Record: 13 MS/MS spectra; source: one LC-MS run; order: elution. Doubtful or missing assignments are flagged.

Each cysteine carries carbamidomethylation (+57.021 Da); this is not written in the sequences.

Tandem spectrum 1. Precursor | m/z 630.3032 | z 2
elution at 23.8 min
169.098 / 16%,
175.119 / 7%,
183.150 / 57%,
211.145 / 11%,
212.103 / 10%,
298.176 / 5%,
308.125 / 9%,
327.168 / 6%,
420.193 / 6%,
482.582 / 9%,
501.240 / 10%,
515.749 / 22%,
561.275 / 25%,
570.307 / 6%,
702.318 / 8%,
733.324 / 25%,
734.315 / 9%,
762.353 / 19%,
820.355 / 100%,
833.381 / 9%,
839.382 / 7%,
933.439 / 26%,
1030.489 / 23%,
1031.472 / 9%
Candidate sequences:
1. ASAPISGDGGNTGR 0.90
What each peak is:
m/z 820.355: y9
m/z 183.150: int. PI-CO
m/z 933.439: y10
m/z 561.275: y6
m/z 733.324: y8
m/z 1030.489: y11
m/z 515.749: y11^2
m/z 169.098: int. AP
m/z 211.145: int. PI
m/z 212.103: b3-H2O
m/z 175.119: y1
m/z 327.168: b4
m/z 298.176: int. PIS

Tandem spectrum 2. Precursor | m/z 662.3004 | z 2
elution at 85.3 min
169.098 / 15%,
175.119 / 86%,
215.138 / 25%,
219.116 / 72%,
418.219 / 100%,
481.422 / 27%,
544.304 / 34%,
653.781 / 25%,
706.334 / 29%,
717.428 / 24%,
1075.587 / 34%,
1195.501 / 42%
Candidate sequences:
1. KGEEEFADGWR 0.90
What each peak is:
m/z 418.219: y3
m/z 175.119: y1
m/z 1195.501: y10
m/z 653.781: parent-NH3^2
m/z 169.098: b2-NH3

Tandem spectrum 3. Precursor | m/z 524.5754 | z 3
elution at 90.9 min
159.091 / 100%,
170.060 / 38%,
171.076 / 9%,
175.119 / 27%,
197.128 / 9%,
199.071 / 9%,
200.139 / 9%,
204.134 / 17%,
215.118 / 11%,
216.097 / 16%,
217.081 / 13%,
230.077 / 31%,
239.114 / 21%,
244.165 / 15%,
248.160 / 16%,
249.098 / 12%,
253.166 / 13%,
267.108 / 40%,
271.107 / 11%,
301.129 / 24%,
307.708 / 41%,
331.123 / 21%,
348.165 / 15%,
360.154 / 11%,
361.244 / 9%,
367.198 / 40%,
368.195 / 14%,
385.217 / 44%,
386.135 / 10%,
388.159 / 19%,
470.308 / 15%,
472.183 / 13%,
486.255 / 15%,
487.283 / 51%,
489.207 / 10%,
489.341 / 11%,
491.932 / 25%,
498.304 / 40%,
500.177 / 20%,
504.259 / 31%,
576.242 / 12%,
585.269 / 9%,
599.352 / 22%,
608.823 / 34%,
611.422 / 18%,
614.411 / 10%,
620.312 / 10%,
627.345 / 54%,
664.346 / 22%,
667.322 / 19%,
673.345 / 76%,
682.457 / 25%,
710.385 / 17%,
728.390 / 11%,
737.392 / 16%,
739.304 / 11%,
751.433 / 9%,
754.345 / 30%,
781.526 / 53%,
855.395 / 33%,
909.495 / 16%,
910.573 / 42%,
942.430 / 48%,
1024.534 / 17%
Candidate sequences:
1. WTDNLSTSYHYGK 0.99
What each peak is:
m/z 159.091: immonium W
m/z 942.430: y8
m/z 367.198: y3
m/z 855.395: y7
m/z 504.259: y4
m/z 754.345: y6
m/z 331.123: int. TDN
m/z 500.177: b4-NH3
m/z 667.322: y5
m/z 388.159: int. SYH
m/z 204.134: y2
m/z 489.207: int. TSYH
Looks chimeric with: LRDLETQSQDGTFDKLTK (4+), giving y2 248.160, y3 361.244, b3 385.217, y4 489.341, b4 498.304, b5 627.345, b6 728.390, y6 751.433, y9 1024.534

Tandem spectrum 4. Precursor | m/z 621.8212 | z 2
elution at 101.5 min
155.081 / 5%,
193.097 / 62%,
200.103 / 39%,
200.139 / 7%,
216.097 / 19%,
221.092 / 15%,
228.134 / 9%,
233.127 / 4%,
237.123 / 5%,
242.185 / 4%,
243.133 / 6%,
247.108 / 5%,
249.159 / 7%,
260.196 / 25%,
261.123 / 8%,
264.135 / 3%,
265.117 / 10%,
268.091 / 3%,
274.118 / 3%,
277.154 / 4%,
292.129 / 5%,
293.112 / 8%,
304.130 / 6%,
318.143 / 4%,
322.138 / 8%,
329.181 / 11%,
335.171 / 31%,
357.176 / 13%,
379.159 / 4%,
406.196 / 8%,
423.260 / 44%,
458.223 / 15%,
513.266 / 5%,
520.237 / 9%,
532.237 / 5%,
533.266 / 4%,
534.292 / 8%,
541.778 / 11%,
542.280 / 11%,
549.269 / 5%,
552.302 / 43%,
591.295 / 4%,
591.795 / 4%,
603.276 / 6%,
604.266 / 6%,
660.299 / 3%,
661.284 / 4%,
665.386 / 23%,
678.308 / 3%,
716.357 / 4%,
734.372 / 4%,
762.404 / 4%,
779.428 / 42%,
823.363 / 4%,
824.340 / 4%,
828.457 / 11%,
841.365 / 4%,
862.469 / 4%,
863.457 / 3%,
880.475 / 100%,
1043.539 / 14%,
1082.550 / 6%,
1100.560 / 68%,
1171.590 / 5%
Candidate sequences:
1. AAGYTNIEYLK 0.99
What each peak is:
m/z 880.475: y7
m/z 1100.560: y9
m/z 193.097: int. GY-CO
m/z 423.260: y3
m/z 552.302: y4
m/z 779.428: y6
m/z 200.103: b3
m/z 260.196: y2
m/z 665.386: y5
m/z 216.097: int. TN
m/z 221.092: int. GY
m/z 458.223: int. TNIE
m/z 1043.539: y8
m/z 357.176: int. NIE
m/z 542.280: y9-H2O^2 13C
m/z 541.778: y9-H2O^2
m/z 329.181: int. TNI
m/z 265.117: int. YT
m/z 520.237: int. NIEY
m/z 228.134: int. NI
m/z 534.292: y4-H2O
m/z 322.138: int. GYT
m/z 406.196: int. IEY
m/z 293.112: int. EY
m/z 249.159: int. YL-CO
m/z 200.139: int. NI-CO
m/z 1082.550: y9-H2O
m/z 304.130: int. GYT-H2O
m/z 243.133: int. IE
m/z 1171.590: y10
m/z 237.123: int. YT-CO
m/z 292.129: int. AGY
m/z 513.266: y8-H2O^2
m/z 247.108: int. YT-H2O
m/z 862.469: y7-H2O
m/z 379.159: int. YTN
m/z 762.404: y6-NH3
m/z 242.185: y2-H2O
m/z 277.154: int. YL
m/z 863.457: y7-NH3

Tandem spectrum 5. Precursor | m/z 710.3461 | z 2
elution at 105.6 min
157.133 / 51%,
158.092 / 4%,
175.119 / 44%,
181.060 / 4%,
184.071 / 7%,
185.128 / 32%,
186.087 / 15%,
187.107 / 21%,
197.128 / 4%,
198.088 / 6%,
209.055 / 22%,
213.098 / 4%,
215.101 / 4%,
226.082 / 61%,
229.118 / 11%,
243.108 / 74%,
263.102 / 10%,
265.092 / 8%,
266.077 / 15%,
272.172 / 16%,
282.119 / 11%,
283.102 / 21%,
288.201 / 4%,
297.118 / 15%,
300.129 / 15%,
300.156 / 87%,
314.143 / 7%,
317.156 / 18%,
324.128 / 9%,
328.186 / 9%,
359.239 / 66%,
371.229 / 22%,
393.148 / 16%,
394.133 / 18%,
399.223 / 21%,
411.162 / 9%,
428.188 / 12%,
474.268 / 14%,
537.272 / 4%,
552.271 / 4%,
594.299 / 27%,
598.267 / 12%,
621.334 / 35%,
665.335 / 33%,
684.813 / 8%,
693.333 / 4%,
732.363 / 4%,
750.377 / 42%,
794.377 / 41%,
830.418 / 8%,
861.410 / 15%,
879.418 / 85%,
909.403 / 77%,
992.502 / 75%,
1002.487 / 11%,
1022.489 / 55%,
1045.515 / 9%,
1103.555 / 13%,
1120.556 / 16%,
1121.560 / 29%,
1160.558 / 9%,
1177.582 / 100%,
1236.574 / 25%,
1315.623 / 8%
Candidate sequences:
1. NQGQIEEFDAIR 0.99
What each peak is:
m/z 1177.582: y10
m/z 300.156: int. DAI
m/z 879.418: y7
m/z 992.502: y8
m/z 243.108: b2
m/z 359.239: y3
m/z 226.082: b2-NH3
m/z 157.133: int. AI-CO
m/z 175.119: y1
m/z 750.377: y6
m/z 621.334: y5
m/z 185.128: int. AI
m/z 283.102: b3-NH3
m/z 1120.556: y9
m/z 186.087: int. QG
m/z 861.410: y7-H2O
m/z 300.129: b3
m/z 474.268: y4
m/z 428.188: b4
m/z 282.119: b3-H2O
m/z 263.102: int. FD
m/z 1160.558: y10-NH3
m/z 411.162: b4-NH3
m/z 314.143: int. QGQ
m/z 732.363: y6-H2O
m/z 552.271: y9-NH3^2
m/z 158.092: y1-NH3
m/z 288.201: y2

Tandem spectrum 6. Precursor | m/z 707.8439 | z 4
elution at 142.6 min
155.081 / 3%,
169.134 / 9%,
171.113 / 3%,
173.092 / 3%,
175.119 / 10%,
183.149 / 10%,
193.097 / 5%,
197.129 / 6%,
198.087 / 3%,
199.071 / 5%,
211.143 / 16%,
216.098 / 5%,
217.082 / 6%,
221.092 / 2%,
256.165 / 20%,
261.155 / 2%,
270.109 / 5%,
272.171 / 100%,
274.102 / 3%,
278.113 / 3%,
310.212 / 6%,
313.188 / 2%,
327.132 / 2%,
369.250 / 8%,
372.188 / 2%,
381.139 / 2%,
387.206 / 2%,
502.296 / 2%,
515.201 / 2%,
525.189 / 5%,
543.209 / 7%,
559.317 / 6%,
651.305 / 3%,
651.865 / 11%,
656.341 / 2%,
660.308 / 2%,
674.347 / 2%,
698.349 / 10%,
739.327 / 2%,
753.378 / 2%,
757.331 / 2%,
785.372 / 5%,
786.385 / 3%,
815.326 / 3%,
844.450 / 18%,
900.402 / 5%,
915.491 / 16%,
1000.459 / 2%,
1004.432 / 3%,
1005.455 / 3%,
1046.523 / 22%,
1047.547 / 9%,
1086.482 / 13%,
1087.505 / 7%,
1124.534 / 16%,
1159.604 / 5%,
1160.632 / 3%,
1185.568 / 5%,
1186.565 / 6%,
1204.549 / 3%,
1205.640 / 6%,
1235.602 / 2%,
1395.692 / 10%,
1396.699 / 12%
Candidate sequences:
1. EASEGSPVLGYNTQPLVSVDFNHDPR 0.90
What each peak is:
m/z 272.171: y2
m/z 1086.482: y9
m/z 1396.699: y12 13C
m/z 698.349: y12^2
m/z 175.119: y1
m/z 1395.692: y12
m/z 543.209: b6-H2O
m/z 1186.565: y10 13C
m/z 310.212: int. PVL
m/z 1185.568: y10
m/z 900.402: y7
m/z 785.372: y6
m/z 270.109: b3-H2O
m/z 173.092: a2
m/z 274.102: int. SEG
m/z 1204.549: b12
m/z 757.331: b8
m/z 753.378: y13-H2O^2
m/z 739.327: b8-H2O
m/z 387.206: y3

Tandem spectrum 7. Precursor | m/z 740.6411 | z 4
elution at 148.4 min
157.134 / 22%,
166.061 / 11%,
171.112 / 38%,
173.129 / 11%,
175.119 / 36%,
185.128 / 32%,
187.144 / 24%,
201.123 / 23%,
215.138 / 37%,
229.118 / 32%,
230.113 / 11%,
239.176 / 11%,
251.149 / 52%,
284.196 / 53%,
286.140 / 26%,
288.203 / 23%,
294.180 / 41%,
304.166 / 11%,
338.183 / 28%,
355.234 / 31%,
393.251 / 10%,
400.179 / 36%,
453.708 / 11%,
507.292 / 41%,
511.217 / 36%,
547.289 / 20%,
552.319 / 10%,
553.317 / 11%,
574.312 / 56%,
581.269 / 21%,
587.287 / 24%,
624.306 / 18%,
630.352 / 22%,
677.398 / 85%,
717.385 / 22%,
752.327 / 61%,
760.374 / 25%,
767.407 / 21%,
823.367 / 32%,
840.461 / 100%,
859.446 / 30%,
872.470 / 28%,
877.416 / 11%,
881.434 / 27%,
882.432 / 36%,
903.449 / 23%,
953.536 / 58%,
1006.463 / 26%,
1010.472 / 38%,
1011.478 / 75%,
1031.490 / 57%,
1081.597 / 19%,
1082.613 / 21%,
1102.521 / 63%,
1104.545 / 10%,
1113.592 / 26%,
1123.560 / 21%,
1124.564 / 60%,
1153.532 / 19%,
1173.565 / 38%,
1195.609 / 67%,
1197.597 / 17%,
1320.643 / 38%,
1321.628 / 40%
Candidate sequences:
1. IAATDVDKEGLHALNAQVPLDASGVADLR 0.90
What each peak is:
m/z 175.119: y1
m/z 185.128: b2
m/z 1113.592: b11
m/z 288.203: y2
m/z 903.449: y9
m/z 717.385: y7
m/z 630.352: y6
m/z 157.134: a2
Looks chimeric with: IHGGSEGNATQTSIEGVFAAGDVADHVYR (4+), giving b2 251.149, y2 338.183, y4 574.312, b6 581.269, b8 752.327, y6 760.374, b9 823.367, y7 859.446, y9 1031.490, y10 1102.521, y11 1173.565

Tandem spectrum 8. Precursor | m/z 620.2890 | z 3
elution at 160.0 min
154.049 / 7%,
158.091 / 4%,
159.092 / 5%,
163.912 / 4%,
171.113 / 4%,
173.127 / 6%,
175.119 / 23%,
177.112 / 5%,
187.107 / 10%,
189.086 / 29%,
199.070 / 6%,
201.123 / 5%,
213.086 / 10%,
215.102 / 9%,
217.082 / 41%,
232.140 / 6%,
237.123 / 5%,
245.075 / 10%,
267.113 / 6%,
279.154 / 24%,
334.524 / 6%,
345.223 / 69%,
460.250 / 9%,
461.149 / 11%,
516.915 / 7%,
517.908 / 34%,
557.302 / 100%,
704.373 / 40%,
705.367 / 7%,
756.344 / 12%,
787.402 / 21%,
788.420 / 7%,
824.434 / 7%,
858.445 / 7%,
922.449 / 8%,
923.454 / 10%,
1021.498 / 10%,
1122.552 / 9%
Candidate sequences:
1. SEEDVLTYAM[Oxidation]FPDIGR 0.99
What each peak is:
m/z 557.302: y5
m/z 345.223: y3
m/z 217.082: b2
m/z 704.373: y6
m/z 189.086: a2
m/z 279.154: y5^2
m/z 175.119: y1
m/z 756.344: b7-H2O
m/z 461.149: b4
m/z 245.075: int. ED
m/z 213.086: int. PD
m/z 187.107: int. DV-CO
m/z 923.454: y8 13C
m/z 1122.552: y10-CH4SO
m/z 460.250: y4
m/z 215.102: int. DV
m/z 922.449: y8
m/z 858.445: y8-CH4SO
m/z 199.070: b2-H2O
m/z 232.140: y2
m/z 171.113: int. IG
m/z 158.091: y1-NH3

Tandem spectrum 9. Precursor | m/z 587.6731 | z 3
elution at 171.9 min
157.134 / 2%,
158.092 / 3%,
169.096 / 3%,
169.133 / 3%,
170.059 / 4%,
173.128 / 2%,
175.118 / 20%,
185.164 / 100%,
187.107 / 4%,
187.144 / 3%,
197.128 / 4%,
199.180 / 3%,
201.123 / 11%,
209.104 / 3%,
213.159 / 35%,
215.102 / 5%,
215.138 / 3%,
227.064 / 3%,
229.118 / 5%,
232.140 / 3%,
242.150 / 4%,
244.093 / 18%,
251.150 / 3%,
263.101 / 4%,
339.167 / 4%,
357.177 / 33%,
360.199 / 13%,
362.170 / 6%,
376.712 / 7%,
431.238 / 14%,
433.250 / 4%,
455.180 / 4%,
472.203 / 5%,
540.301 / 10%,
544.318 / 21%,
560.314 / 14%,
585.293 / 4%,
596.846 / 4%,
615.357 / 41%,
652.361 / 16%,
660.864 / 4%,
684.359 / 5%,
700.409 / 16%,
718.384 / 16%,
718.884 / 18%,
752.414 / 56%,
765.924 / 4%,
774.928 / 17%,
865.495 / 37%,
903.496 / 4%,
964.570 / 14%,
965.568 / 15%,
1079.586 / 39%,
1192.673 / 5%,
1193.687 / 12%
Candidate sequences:
1. VILDQLDVIHALAQGR 0.99
What each peak is:
m/z 185.164: a2
m/z 752.414: y7
m/z 615.357: y6
m/z 1079.586: y10
m/z 865.495: y8
m/z 213.159: b2
m/z 357.177: int. LDQ
m/z 544.318: y5
m/z 175.118: y1
m/z 718.884: y13^2 13C
m/z 244.093: int. DQ
m/z 774.928: y14^2
m/z 718.384: y13^2
m/z 652.361: y12-NH3^2
m/z 965.568: y9 13C
m/z 964.570: y9
m/z 431.238: y4
m/z 360.199: y3
m/z 201.123: int. LD-CO
m/z 540.301: y10^2
m/z 376.712: y7^2
m/z 1192.673: y11
m/z 229.118: int. LD
m/z 215.102: int. DV
m/z 472.203: int. DQLD
m/z 660.864: y12^2
m/z 765.924: y14-H2O^2
m/z 596.846: y11^2
m/z 433.250: y8^2
m/z 187.107: int. DV-CO
m/z 242.150: int. QL
m/z 232.140: y2
m/z 209.104: int. HA
m/z 251.150: int. IH
m/z 158.092: y1-NH3

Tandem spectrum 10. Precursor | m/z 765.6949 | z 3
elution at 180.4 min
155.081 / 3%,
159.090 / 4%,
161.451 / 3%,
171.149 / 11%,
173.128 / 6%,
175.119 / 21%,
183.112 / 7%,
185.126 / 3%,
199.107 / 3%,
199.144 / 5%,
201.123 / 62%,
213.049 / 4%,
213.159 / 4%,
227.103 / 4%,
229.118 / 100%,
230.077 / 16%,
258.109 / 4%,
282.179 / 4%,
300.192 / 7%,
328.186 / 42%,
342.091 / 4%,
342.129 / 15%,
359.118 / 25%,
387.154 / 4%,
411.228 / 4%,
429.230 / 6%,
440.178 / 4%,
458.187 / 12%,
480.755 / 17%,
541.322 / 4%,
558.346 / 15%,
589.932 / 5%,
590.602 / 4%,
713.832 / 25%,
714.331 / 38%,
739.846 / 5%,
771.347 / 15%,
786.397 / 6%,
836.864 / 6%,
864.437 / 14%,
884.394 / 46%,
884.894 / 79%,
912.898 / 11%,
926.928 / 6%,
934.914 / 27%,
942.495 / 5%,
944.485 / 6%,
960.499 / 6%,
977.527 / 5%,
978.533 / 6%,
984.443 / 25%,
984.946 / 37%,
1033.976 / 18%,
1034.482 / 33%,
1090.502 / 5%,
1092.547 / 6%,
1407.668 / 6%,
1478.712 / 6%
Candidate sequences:
1. VEVVTPEDYMGDVMGDLNRR 0.90
What each peak is:
m/z 229.118: b2
m/z 884.894: y15^2 13C
m/z 201.123: a2
m/z 884.394: y15^2
m/z 328.186: b3
m/z 714.331: y12^2 13C
m/z 984.946: y17^2 13C
m/z 1034.482: y18^2 13C
m/z 934.914: y16^2
m/z 713.832: y12^2
m/z 984.443: y17^2
m/z 175.119: y1
m/z 1033.976: y18^2
m/z 480.755: y8^2
m/z 558.346: y4
m/z 342.129: int. PED
m/z 771.347: y13^2
m/z 171.149: int. VV-CO
m/z 300.192: a3
m/z 960.499: y8
m/z 429.230: int. EVVT
m/z 199.144: int. VV
m/z 942.495: y8-H2O
m/z 541.322: y4-NH3
m/z 227.103: int. PE
m/z 199.107: int. TP

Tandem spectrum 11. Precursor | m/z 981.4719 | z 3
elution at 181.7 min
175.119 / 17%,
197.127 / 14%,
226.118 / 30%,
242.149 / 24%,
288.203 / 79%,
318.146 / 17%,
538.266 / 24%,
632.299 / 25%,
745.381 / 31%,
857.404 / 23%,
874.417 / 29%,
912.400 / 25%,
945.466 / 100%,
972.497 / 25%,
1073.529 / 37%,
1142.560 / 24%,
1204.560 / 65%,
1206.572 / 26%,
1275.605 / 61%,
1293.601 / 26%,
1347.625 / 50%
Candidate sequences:
1. LNTNENPYGPSPQALAAMQAELNDDLR 0.90
What each peak is:
m/z 945.466: y8
m/z 288.203: y2
m/z 1204.560: y10
m/z 1275.605: y11
m/z 1073.529: y9
m/z 745.381: y6
m/z 226.118: int. PQ
m/z 874.417: y7
m/z 632.299: y5
m/z 857.404: y7-NH3
m/z 318.146: int. PYG
m/z 175.119: y1

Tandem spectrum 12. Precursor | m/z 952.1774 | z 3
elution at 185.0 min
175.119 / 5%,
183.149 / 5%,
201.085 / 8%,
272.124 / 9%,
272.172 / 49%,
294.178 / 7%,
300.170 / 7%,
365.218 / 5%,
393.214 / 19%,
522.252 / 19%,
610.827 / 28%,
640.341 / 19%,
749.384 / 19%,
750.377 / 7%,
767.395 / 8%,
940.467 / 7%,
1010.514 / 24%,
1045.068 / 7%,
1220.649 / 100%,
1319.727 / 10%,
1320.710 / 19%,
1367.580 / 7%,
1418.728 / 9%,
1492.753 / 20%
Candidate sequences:
1. QPIAELDPTLSVGDVVPLGWQVEHVR 0.60
What each peak is:
m/z 1220.649: y10
m/z 610.827: y10^2
m/z 1010.514: y8
m/z 522.252: b5-NH3
m/z 749.384: b7-H2O
m/z 393.214: b4-NH3
m/z 1319.727: y11
m/z 1418.728: b14-H2O
m/z 272.124: int. VGD
m/z 767.395: b7
m/z 201.085: int. AE
m/z 750.377: b7-NH3
m/z 175.119: y1

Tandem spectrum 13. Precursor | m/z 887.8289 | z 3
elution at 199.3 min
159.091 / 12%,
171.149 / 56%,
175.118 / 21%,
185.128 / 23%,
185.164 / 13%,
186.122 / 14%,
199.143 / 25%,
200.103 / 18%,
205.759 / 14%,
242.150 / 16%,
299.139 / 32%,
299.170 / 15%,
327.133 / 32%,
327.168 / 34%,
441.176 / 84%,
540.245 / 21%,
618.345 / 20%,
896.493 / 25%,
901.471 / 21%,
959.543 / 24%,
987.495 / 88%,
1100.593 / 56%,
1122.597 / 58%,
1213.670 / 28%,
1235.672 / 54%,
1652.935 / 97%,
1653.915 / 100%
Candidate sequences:
1. VVADAQAIQIPTQLLISGADFVVHR 0.90
What each peak is:
m/z 1652.935: y15
m/z 987.495: y9
m/z 171.149: a2
m/z 1100.593: y10
m/z 1235.672: b24-NH3^2
m/z 327.168: int. PTQ
m/z 1213.670: y11
m/z 896.493: b9
m/z 199.143: b2
m/z 185.128: int. AI
m/z 175.118: y1
m/z 200.103: int. AQ
m/z 242.150: int. IQ

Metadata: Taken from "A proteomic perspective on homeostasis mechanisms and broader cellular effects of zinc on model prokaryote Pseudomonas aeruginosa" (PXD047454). The sample under study is from Pseudomonas aeruginosa PAO1. The sample: material: cells; medium: M9 minimal medium; time: 16 h (mid-log phase). Enzyme used for proteolysis: trypsin. Instrument for these spectra: Q Exactive.